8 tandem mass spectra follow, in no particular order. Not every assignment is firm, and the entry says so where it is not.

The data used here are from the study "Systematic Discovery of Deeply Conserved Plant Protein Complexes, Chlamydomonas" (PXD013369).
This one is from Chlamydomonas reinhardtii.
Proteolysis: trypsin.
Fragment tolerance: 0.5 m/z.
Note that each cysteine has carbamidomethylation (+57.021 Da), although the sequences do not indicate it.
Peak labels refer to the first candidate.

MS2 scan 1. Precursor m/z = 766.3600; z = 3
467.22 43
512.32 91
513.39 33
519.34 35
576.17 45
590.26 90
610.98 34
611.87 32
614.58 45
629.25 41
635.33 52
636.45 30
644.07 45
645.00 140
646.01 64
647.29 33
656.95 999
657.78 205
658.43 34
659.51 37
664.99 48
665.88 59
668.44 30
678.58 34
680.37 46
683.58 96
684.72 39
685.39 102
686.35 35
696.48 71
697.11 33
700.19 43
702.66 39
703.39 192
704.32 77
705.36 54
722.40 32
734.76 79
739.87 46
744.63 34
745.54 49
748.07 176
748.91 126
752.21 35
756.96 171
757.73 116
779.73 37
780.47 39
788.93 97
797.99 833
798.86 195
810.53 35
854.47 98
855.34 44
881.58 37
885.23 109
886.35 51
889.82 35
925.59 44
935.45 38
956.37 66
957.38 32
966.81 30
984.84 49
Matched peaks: {"797.99": "y(18)^2+", "703.39": "b(8)", "685.39": "b(8)-H2O", "854.47": "y(19)^2+", "590.26": "b(7)", "635.33": "y(7)", "686.35": "b(8)-H2O iso1", "519.34": "b(6)", "722.40": "y(8)"}
Peptide matches:
1) ASFAAAAIPTASSPTSGSSGGGSSDR, 0.90
Precursor error: +0.6 ppm
Matched intensity: 25%
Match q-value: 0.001
Protein: J domain-containing protein (CHLRE_12g486209v5, A0A2K3D2F1)

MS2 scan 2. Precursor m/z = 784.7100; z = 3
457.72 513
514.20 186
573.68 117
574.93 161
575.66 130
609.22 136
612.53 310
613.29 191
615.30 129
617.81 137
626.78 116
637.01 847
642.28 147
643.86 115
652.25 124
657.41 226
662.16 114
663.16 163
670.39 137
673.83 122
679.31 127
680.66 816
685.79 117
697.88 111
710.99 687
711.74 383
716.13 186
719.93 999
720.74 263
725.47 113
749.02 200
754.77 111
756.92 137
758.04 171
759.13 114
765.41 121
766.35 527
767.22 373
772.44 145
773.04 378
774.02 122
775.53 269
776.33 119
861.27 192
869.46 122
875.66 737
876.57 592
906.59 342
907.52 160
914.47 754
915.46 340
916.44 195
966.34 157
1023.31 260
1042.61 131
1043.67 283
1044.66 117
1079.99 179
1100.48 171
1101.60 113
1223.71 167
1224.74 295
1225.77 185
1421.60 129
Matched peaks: {"719.93": "b(13)^2+", "914.47": "y(9)", "710.99": "b(13)-H2O^2+", "457.72": "y(9)^2+", "915.46": "y(9) iso1", "1043.67": "y(10)", "514.20": "y(5)", "1100.48": "y(11)", "617.81": "b(11)-H2O^2+", "615.30": "y(6)", "869.46": "b(16)^2+", "1044.66": "y(10) iso1", "626.78": "b(11)^2+", "1101.60": "y(11) iso1"}
Peptide matches:
1) QHGAHLINMSYGEPTTTPNAGR, 0.90
Precursor error: +0.2 ppm
Matched intensity: 29%
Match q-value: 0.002
Protein: tripeptidyl-peptidase II (CHLRE_16g675350v5, A0A2K3CVF8)

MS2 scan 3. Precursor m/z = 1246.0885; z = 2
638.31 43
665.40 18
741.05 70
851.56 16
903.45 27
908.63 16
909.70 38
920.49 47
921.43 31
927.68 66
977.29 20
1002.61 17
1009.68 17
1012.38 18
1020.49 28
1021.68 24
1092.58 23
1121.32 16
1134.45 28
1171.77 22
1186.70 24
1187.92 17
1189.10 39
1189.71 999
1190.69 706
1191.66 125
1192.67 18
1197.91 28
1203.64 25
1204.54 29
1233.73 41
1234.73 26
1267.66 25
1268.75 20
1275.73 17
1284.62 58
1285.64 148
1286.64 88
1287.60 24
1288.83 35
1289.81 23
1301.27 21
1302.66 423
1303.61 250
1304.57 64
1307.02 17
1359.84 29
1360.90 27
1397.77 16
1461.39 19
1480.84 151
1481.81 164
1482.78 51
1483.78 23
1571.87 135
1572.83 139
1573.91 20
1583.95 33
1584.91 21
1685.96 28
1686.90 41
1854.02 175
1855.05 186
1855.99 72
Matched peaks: {"1189.71": "y(12)", "1190.69": "y(12) iso1", "1302.66": "b(12)", "1303.61": "b(12) iso1", "1855.05": "y(19) iso1", "1854.02": "y(19)", "1285.64": "b(12)-NH3", "1572.83": "y(16) iso1", "1571.87": "y(16)", "1286.64": "b(12)-NH3 iso1", "927.68": "y(19)^2+", "1284.62": "b(12)-H2O", "920.49": "b(8)", "638.31": "b(5)", "1288.83": "y(13)", "921.43": "b(8) iso1", "1359.84": "y(14)", "1685.96": "y(17)", "1360.90": "y(14) iso1", "903.45": "b(8)-NH3", "1203.64": "b(11)", "1186.70": "b(11)-NH3", "1092.58": "y(11)", "1289.81": "y(13) iso1", "1171.77": "y(12)-H2O", "908.63": "y(9)", "851.56": "y(8)"}
Peptide matches:
1) YSCQVPANPDAVPPSGGSTQVFGR, 0.90
Precursor error: +1.1 ppm
Matched intensity: 73%
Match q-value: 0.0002
Protein: Kazal-like domain-containing protein (CHLRE_14g632450v5, A0A2K3CYT0)

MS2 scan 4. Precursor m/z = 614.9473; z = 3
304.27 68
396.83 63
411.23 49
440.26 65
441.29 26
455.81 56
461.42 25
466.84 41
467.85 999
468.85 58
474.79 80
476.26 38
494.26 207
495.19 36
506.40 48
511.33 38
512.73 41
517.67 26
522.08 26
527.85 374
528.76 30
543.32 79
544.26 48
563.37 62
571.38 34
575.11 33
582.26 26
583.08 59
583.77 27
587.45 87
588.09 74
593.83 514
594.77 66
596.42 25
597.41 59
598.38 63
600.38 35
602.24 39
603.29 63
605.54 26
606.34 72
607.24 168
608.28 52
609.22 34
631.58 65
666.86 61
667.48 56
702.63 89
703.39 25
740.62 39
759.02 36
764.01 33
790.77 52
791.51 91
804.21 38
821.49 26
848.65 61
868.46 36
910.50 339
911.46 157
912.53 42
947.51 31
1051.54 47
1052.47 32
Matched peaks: {"527.85": "y(13)^3+", "494.26": "y(12)^3+ or b(12)^3+", "607.24": "y(5)", "608.28": "y(5) iso1", "1051.54": "b(8)", "1052.47": "b(8) iso1"}
Peptide matches:
1) FDTCLREEGKPM(+15.99)MGR, 0.45
2) FDTCLREEGKPMM(+15.99)GR, 0.45
Protein: 2-oxoglutarate dehydrogenase, mitochondrial (CHLRE_12g537200v5, A0A2K3D581)

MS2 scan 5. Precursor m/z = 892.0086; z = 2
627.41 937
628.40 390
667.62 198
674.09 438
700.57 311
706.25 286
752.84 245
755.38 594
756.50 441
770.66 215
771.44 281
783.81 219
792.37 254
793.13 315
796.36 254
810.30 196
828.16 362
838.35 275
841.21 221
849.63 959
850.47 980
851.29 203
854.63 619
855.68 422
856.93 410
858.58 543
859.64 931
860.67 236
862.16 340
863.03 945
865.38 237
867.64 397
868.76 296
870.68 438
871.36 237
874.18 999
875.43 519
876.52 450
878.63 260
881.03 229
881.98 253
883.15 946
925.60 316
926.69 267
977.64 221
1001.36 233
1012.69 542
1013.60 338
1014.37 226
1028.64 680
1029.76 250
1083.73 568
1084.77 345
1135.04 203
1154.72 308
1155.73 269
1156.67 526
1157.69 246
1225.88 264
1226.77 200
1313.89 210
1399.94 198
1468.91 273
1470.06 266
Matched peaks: {"883.15": "p-H2O^2+", "627.41": "y(6)", "1028.64": "b(12)", "854.63": "y(8)", "755.38": "y(7)", "1083.73": "y(11)", "858.58": "b(10)", "1012.69": "y(10)", "1156.67": "b(13)", "855.68": "y(8) iso1", "628.40": "y(6) iso1", "1084.77": "y(11) iso1", "1013.60": "y(10) iso1", "925.60": "y(9)", "700.57": "b(8) or y(15)^2+", "1154.72": "y(12)", "771.44": "b(9)", "1468.91": "b(16)", "1155.73": "y(12) iso1", "1470.06": "b(16) iso1", "1029.76": "b(12) iso1", "1157.69": "b(13) iso1", "1399.94": "y(15)"}
Peptide matches:
1) AKLASSAAASAVKPNTPAK, 0.99
Precursor error: +1.5 ppm
Matched intensity: 40%
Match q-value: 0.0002
Protein: NTF2 domain-containing protein (CHLRE_02g092400v5, A0A2K3E1D1)

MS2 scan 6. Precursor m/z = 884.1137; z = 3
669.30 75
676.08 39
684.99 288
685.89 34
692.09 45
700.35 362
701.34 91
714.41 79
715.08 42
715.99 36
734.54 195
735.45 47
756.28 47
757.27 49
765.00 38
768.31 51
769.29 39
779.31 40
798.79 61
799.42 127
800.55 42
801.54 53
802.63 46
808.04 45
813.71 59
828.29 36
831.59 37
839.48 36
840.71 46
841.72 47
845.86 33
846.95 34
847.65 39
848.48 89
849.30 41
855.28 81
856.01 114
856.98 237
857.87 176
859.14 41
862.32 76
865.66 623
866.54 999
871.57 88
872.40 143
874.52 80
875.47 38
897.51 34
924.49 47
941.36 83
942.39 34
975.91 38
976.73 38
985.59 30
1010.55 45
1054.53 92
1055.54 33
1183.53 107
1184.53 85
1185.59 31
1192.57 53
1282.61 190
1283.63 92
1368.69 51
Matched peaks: {"700.35": "y(6)", "684.99": "y(13)^2+", "734.54": "y(14)^2+", "1282.61": "b(12)", "799.42": "y(7)", "1183.53": "b(11)", "1054.53": "b(10)", "1283.63": "b(12) iso1", "701.34": "y(6) iso1", "1184.53": "b(11) iso1", "941.36": "b(9)", "855.28": "y(16)^2+", "1368.69": "y(13)", "757.27": "b(7)", "800.55": "y(7) iso1", "975.91": "b(19)^2+", "828.29": "b(8)", "942.39": "b(9) iso1", "1055.54": "b(10) iso1", "985.59": "y(9)"}
Peptide matches:
1) GIINDDEALLEVPATNGEVPPDFPK, 0.90
Precursor error: +0.7 ppm
Matched intensity: 34%
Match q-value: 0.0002
Protein: Uncharacterized protein (CHLRE_16g691550v5, A0A2K3CSJ8)

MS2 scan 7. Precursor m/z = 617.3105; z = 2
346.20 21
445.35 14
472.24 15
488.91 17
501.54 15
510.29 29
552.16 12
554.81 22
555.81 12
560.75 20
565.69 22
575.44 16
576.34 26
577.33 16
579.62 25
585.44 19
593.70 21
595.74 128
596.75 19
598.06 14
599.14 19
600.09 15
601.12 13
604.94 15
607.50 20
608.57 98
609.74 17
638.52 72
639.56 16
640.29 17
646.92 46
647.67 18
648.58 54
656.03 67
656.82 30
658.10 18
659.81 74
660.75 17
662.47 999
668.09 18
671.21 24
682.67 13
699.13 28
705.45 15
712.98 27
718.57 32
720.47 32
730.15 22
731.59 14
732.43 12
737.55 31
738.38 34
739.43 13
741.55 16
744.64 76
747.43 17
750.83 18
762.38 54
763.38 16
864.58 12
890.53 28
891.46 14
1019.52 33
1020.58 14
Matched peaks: {"608.57": "p-H2O^2+", "762.38": "y(7)", "1019.52": "y(9)", "510.29": "y(9)^2+", "890.53": "y(8)", "576.34": "y(5)", "346.20": "y(3)", "560.75": "y(10)^2+", "763.38": "y(7) iso1", "891.46": "y(8) iso1", "1020.58": "y(9) iso1"}
Peptide matches:
1) ITEQGEMVQAK, 0.90
Precursor error: -0.5 ppm
Matched intensity: 13%
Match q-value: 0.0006

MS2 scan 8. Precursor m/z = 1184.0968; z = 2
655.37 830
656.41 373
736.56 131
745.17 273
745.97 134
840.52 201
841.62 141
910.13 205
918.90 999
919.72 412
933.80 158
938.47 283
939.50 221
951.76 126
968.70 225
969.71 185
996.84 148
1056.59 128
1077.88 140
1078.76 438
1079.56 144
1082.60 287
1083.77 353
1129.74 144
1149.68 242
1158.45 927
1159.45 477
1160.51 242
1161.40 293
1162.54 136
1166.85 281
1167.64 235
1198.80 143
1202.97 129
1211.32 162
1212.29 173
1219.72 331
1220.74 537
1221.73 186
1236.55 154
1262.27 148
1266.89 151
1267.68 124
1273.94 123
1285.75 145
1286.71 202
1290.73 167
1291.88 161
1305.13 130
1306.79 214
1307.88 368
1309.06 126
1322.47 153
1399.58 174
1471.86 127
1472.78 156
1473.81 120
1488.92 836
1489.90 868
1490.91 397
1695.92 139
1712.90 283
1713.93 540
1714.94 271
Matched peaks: {"918.90": "y(17)^2+", "1489.90": "y(14) iso1", "1488.92": "y(14)", "655.37": "y(6)", "656.41": "y(6) iso1", "1219.72": "y(11)", "1082.60": "y(10)", "1712.90": "b(16)", "745.17": "y(14)^2+", "968.70": "y(9)", "840.52": "y(8)", "1399.58": "b(13)", "1290.73": "y(12)", "1291.88": "y(12) iso1", "1285.75": "b(12)", "841.62": "y(8) iso1", "1695.92": "b(16)-NH3", "1471.86": "y(14)-NH3"}
Peptide matches:
1) LVGFDMSEPTAHNQGKPQAIAR, 0.90
Precursor error: -0.5 ppm
Matched intensity: 38%
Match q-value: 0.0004
Protein: Glycerol-3-phosphate dehydrogenase [NAD(+)] (CHLRE_10g421700v5, A0A2K3D977)